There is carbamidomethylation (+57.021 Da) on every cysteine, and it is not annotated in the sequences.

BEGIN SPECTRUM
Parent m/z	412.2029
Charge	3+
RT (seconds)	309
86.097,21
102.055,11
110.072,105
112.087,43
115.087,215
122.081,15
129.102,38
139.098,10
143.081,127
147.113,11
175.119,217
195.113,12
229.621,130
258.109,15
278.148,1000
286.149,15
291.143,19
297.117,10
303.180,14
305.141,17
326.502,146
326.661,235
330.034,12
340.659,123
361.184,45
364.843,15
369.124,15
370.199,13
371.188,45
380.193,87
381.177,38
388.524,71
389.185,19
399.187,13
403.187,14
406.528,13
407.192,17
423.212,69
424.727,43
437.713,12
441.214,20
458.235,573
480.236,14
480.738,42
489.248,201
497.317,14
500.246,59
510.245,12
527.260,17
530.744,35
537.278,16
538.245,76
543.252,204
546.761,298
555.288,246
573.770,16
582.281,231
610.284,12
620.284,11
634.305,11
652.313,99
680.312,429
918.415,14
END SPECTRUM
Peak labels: 175.119 is y(1), 361.184 is y(3), 458.235 is y(4), 229.621 is y(4) 2+, 555.288 is y(5), 278.148 is y(5) 2+, 424.727 is y(7) 2+, 489.248 is y(8) 2+, 326.502 is y(8) 3+, 546.761 is y(9) 2+, 364.843 is y(9) 3+, 582.281 is y(10) 2+, 388.524 is y(10) 3+, 143.081 is b(2), 258.109 is b(3), 543.252 is b(5), 680.312 is b(6), 340.659 is b(6) 2+, 389.185 is b(7) 2+, 437.713 is b(8) 2+, 530.744 is b(10) 2+, 537.278 is y(5)-H2O, 480.738 is y(8)-NH3 2+, 538.245 is y(9)-NH3 2+, 573.770 is y(10)-NH3 2+, 115.087 is a(2), 652.313 is a(6), 406.528 is prec-NH3 3+, 195.113 is int. PP, 286.149 is int. ER, 381.177 is int. PPAD, 423.212 is int. ERH, 102.055 is imm(E), 110.072 is imm(H), 112.087 is imm(R-NH3)
Best match: AADERHPPADR (99%)
Modifications: none | Formula: C50H79N19O18 | Calculated monoisotopic mass: 1233.5850 Da | Mass error: +1.5 ppm | Explained intensity: 86% | Backbone bonds with an ion: 9 of 10 | Residues whose order the peaks leave open: A9-D10

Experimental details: This sample is of Homo sapiens origin. Recorded for this sample: strain: U2OS; extract: His10-SUMO-2 conjugate purification (denaturing). Proteolysis was carried out with trypsin. Fragmentation = HCD.